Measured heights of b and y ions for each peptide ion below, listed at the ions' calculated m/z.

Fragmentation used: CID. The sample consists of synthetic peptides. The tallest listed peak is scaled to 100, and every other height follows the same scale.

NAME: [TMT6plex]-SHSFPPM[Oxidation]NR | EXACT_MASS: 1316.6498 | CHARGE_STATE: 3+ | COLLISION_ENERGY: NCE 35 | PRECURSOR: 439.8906
175.1190 → 8 = y1
227.6342 → 3 = b2++
267.1287 → 3 = y4++
271.1502 → 11 = b3++
289.1619 → 1 = y2
315.6550 → 100 = y5++
317.2022 → 8 = b1
344.6844 → 27 = b4++
389.1892 → 8 = y6++
393.2108 → 6 = b5++
432.7053 → 7 = y7++
454.2611 → 8 = b2
501.2347 → 2 = y8++
515.2549 → 4 = b7++
533.2501 → 17 = y4
541.2932 → 11 = b3
572.2764 → 6 = b8++
630.3028 → 45 = y5
688.3616 → 30 = b4
777.3712 → 1 = y6
$$$$

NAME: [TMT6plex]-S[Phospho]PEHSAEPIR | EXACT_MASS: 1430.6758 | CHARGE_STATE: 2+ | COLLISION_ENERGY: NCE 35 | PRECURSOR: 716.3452
288.2030 → 14 = y2
385.2558 → 31 = y3
397.1686 → 37 = b1
424.1811 → 1 = b5++
459.6996 → 4 = b6++
494.2213 → 2 = b2
514.2984 → 10 = y4
518.2645 → 2 = y9++
524.2209 → 5 = b7++
572.7473 → 7 = b8++
585.3355 → 12 = y5
623.2639 → 23 = b3
629.2894 → 8 = b9++
672.3675 → 52 = y6
760.3228 → 8 = b4
809.4265 → 33 = y7
847.3549 → 1 = b5
918.3920 → 5 = b6
938.4690 → 3 = y8
1035.5217 → 100 = y9
1047.4346 → 20 = b7
1144.4873 → 1 = b8
1257.5714 → 9 = b9
$$$$

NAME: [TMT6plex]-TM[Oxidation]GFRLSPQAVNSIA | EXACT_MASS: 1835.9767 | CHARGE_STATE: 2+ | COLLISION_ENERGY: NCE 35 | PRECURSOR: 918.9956
667.8580 → 21 = b10++
717.3923 → 29 = b11++
774.4137 → 50 = b12++
799.4308 → 14 = y8
817.9297 → 93 = b13++
838.4443 → 14 = b5
874.4717 → 100 = b14++
1038.5604 → 14 = b7
$$$$

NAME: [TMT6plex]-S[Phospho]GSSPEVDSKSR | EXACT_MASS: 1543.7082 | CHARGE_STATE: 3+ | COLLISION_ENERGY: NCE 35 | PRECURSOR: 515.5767
175.1190 → 25 = y1
239.1426 → 22 = y4++
262.1510 → 15 = y2
296.6561 → 8 = y5++
346.1903 → 32 = y6++
390.2459 → 13 = y3
397.1686 → 11 = b1
410.7116 → 15 = y7++
454.1900 → 23 = b2
459.2380 → 59 = y8++
477.2780 → 100 = y4
502.7540 → 28 = y9++
541.2220 → 6 = b3
546.2700 → 7 = y10++
574.7808 → 13 = y11++
592.3049 → 70 = y5
628.2541 → 22 = b4
642.2896 → 8 = b10++
685.8055 → 24 = b11++
691.3734 → 30 = y6
725.3068 → 6 = b5
820.4159 → 7 = y7
854.3494 → 31 = b6
917.4687 → 3 = y8
953.4178 → 4 = b7
1068.4448 → 2 = b8
$$$$